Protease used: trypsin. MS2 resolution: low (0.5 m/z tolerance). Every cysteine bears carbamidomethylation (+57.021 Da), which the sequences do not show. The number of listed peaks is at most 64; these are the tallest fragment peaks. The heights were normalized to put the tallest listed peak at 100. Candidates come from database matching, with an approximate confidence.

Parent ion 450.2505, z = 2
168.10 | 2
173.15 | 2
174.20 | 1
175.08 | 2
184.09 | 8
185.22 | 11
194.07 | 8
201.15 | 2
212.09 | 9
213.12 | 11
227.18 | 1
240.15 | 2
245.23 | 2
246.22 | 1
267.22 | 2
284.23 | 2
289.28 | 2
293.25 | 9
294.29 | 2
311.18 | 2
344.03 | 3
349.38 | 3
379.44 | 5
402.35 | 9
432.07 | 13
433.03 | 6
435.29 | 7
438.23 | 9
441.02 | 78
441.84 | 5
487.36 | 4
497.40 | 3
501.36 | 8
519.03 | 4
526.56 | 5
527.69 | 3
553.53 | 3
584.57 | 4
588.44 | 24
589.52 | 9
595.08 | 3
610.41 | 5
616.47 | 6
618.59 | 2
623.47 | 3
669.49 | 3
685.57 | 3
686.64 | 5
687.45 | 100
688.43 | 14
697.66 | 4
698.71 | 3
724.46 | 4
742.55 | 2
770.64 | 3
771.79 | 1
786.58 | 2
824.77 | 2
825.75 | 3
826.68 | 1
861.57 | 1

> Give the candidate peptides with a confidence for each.
(pyro)-QTVSVLNR
Confidence: high, 95%

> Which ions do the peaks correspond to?
* 175.08 = y1
* 185.22 = a2
* 213.12 = b2
* 284.23 = a3
* 289.28 = y2
* 402.35 = y3
* 441.02 = precursor-H2O++
* 501.36 = y4
* 588.44 = y5
* 589.52 = y5 iso1
* 669.49 = y6-H2O
* 687.45 = y6
* 688.43 = y6 iso1

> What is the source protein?
Coenzyme A disulfide reductase (cdr, A6QFI1), residues 89 to 96.